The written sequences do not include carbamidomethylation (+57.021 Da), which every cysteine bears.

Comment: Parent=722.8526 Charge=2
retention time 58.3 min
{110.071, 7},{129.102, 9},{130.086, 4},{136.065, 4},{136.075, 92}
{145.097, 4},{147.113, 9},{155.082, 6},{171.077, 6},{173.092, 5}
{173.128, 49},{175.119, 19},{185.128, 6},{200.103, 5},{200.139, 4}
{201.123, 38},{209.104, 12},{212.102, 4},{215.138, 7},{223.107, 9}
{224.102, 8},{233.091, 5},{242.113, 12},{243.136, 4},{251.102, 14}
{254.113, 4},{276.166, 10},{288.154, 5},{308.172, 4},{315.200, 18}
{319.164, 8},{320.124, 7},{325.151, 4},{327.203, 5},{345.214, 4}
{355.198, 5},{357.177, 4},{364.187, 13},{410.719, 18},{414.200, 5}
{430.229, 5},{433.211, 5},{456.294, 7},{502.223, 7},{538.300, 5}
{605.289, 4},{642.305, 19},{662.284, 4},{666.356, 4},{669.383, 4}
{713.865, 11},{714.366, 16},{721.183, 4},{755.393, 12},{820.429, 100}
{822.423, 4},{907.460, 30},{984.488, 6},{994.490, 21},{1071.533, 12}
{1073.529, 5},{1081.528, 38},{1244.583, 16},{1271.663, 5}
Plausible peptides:
1) SLYSSSPGGAYVTR - 0.90
PTMs: none; Formula: C63H97N17O22; Calculated monoisotopic mass: 1443.6994 Da; Bond coverage: 9 of 13; From protein: Vimentin (Vim, P20152); Position in protein: 51-64; Neutral mass: 1443.691 Da; Order not fixed by the main ion series: S1-L2, P7-G8, G9-A10, Y11-V12
Fragment matches:
ion	m/z
y1	175.119
y2	276.166
y4	538.300
y6	666.356
y8	820.429
y8^2	410.719
y9	907.460
y10	994.490
y11	1081.528
y12	1244.583
b2	201.123
b3	364.187
b4-H2O	433.211
a2	173.128
PG internal	155.082
PGG internal	212.102
YS-CO internal	223.107
SPG-H2O internal	224.102
YS-H2O internal	233.091
SPG internal	242.113
YS internal	251.102
imm(Y)	136.075

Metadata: Source species: Mus musculus. The sample: material: retina; genotype: wild type; health: healthy; time: postnatal day 38; setting: dark rearing to postnatal day 28, then cyclic light rearing for 9 days; sex: female. Enzyme used for proteolysis: trypsin. Peptides were fragmented with HCD and the spectra were recorded on Q Exactive.